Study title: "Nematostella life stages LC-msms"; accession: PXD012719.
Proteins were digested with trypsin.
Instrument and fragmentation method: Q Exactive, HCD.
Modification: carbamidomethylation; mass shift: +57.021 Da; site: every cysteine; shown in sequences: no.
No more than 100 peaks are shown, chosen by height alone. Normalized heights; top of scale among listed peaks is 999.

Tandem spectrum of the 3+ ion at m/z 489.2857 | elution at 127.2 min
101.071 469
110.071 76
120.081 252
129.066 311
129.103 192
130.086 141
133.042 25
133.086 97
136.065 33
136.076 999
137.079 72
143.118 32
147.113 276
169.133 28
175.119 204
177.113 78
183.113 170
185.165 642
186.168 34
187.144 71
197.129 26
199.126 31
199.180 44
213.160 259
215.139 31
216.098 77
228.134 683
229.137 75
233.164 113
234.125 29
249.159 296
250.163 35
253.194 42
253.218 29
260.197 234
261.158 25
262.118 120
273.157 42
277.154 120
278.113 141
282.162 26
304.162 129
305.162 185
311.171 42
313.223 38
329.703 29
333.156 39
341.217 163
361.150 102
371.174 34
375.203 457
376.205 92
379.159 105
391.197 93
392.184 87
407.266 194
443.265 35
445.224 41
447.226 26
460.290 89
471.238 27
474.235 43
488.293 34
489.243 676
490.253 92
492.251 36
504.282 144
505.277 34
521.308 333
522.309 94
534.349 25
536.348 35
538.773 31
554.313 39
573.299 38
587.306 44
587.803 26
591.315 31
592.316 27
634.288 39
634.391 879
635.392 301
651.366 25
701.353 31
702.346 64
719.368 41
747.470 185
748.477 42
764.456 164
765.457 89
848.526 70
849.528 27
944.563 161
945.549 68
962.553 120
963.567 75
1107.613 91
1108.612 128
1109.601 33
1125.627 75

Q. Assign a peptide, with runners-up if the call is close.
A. GAVIYNTLINFIK
Probability correct: 0.99

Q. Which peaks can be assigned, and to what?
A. 101.071 = a2, 120.081 = F immonium, 129.066 = b2, 129.103 = y1-H2O, 130.086 = y1-NH3, 136.076 = Y immonium, 137.079 = Y immonium iso1, 147.113 = y1, 185.165 = internal-VI-CO, 186.168 = internal-VI-CO iso1, 187.144 = internal-TL-CO, 197.129 = internal-TL-H2O, 213.160 = internal-VI, 215.139 = internal-TL, 216.098 = internal-NT, 228.134 = b3, 229.137 = b3 iso1, 234.125 = internal-NF-CO, 249.159 = internal-IY-CO, 250.163 = internal-IY-CO iso1, 260.197 = y2, 261.158 = y4++, 262.118 = internal-NF, 277.154 = internal-IY, 278.113 = internal-YN, 313.223 = a4, 341.217 = b4, 361.150 = internal-YNT-H2O, 375.203 = internal-INF, 376.205 = internal-INF iso1, 379.159 = internal-YNT, 391.197 = internal-IYN, 407.266 = y3, 504.282 = b5, 521.308 = y4, 522.309 = y4 iso1, 554.313 = y9-H2O++, 634.391 = y5, 635.392 = y5 iso1, 701.353 = b7-H2O, 702.346 = b7-NH3, 719.368 = b7, 747.470 = y6, 748.477 = y6 iso1, 848.526 = y7, 849.528 = y7 iso1, 944.563 = y8-H2O, 945.549 = b9, 1107.613 = y9-H2O, 1108.612 = y9-NH3, 1125.627 = y9